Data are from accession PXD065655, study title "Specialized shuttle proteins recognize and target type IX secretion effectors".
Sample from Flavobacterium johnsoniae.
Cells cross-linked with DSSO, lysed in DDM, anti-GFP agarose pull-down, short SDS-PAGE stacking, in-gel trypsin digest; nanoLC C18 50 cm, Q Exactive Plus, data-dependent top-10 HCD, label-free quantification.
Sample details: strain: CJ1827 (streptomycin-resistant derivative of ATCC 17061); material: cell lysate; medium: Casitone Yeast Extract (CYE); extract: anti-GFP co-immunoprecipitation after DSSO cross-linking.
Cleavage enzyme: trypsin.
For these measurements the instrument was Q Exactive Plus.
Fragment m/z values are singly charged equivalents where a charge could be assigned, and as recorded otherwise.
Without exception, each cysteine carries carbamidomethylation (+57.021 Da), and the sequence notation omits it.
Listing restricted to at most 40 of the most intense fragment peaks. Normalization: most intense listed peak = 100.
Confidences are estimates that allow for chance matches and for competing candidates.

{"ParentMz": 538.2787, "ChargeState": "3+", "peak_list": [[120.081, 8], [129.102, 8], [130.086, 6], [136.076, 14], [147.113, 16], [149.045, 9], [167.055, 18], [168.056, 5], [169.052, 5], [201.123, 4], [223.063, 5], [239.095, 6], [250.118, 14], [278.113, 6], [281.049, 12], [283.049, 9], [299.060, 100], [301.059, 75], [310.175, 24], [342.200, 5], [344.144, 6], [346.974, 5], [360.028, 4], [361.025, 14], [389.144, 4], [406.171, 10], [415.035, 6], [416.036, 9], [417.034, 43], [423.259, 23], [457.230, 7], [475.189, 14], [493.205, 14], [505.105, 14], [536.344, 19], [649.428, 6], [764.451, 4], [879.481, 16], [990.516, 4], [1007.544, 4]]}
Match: NYQSLQDDLILYK - 99%
Elemental formula: C73H113N17O24; Theoretical neutral mass: 1611.8144 Da; Bonds covered: 11 of 12; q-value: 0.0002; From protein: S1/P1 Nuclease (SAMN05444388_110104, A0A1M5SRC4); Protein positions: 303-315; Protein's organism: Flavobacterium johnsoniae; Order not shown by the fragments: N1-Y2
Marked peaks:
147.113,y(1)+
310.175,y(2)+
423.259,y(3)+
536.344,y(4)+
649.428,y(5)+
764.451,y(6)+
879.481,y(7)+
1007.544,y(8)+
278.113,b(2)+
406.171,b(3)+
493.205,b(4)+
129.102,y(1)-H2O+
130.086,y(1)-NH3+
990.516,y(8)-NH3+
389.144,b(3)-NH3+
475.189,b(4)-H2O+
250.118,a(2)+
342.200,internal DLI
344.144,internal DDL
457.230,internal DDLI
136.076,Y immonium